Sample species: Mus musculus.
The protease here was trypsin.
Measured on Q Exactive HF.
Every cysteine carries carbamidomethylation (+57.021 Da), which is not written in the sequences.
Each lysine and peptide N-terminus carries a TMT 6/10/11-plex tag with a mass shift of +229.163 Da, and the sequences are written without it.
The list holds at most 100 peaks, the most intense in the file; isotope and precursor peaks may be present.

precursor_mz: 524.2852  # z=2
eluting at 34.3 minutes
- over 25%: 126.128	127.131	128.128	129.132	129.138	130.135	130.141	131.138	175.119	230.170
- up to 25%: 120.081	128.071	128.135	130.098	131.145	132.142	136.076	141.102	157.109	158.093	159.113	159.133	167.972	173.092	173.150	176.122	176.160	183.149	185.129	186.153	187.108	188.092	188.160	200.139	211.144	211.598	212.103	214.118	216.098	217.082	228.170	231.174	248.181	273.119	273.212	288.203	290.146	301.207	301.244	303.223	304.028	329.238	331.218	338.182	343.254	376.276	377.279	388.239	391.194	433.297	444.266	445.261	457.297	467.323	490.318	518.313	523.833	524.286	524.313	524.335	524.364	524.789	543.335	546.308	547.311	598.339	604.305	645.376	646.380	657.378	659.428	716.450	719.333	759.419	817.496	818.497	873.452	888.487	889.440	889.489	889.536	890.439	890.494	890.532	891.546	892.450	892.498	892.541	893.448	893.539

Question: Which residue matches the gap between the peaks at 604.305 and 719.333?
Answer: Observed difference: 115.028. Matching residue: aspartate (D). Residue mass: 115.027.

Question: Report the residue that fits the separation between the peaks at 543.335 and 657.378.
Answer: The separation is 114.043, consistent with asparagine (N) at residue mass 114.043.

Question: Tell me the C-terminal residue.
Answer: Arginine, i.e. R.

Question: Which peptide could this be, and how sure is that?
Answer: VDVNTDR (99%)

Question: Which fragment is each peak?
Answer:
126.128,reporter
127.131,reporter
128.128,reporter
128.135,reporter
129.132,reporter
129.138,reporter
130.135,reporter
130.141,reporter
131.138,reporter
131.145,reporter
132.142,reporter isotope
157.109,y1-H2O
158.093,y1-NH3
175.119,y1
176.122,y1 isotope
230.170,tag ion
231.174,tag ion isotope
273.119,y2-NH3
290.146,y2
301.244,a1
329.238,b1
391.194,y3
444.266,b2
524.286,prec²⁺
543.335,b3
604.305,y5
657.378,b4
719.333,y6
873.452,b6

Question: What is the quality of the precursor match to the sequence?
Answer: m/z (calc) = 524.2852; error = -0.1 ppm.